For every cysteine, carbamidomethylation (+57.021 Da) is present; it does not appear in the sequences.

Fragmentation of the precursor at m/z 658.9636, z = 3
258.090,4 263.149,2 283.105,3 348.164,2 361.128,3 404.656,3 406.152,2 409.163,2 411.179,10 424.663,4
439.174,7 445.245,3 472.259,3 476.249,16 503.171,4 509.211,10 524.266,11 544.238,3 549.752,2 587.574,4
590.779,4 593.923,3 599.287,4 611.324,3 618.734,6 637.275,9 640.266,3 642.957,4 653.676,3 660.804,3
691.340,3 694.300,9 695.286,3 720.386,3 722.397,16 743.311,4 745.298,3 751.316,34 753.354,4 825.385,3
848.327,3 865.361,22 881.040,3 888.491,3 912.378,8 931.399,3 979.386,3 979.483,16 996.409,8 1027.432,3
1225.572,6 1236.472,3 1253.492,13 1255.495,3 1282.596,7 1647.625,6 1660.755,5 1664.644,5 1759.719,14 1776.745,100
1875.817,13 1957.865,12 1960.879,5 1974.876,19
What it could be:
1. VVICHLPCMNGGQCSSR 0.99
Mods: only the fixed ones
Elemental formula: C78H131N27O25S4
Calculated mass: 1973.8692 Da
Precursor mass error: -0.1 ppm
Share of listed intensity explained: 67%
Bonds covered: 10 of 16
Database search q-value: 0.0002
From protein: Latent-transforming growth factor beta-binding protein 1 (LTBP1, Q14766)
Precursor neutral mass: 1973.869 Da
Peaks accounted for: y4 = 509.211, y5 = 637.275, y6 = 694.300, y7 = 751.316, y8 = 865.361, y9 = 996.409, y11 = 1253.492, y15 = 1776.745, y16 = 1875.817, b4 = 472.259, b6 = 722.397, b8 = 979.483, y8-NH3 = 848.327, y8-NH3++ = 424.663, y9-NH3 = 979.386, y11-NH3 = 1236.472, y11-NH3++ = 618.734, y13-H2O++ = 743.311, y15-NH3 = 1759.719, b12-H2O++ = 660.804, p = 1974.876, int(PC) = 258.090, int(ICH) = 411.179, int(ICHL) = 524.266

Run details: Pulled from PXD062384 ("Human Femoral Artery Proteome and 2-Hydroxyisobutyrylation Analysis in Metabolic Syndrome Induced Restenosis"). This one is from Homo sapiens. Peptides were generated by digestion with trypsin. Instrument: timsTOF Pro. Where isotope peaks gave a fragment's charge, it was converted to its singly charged m/z.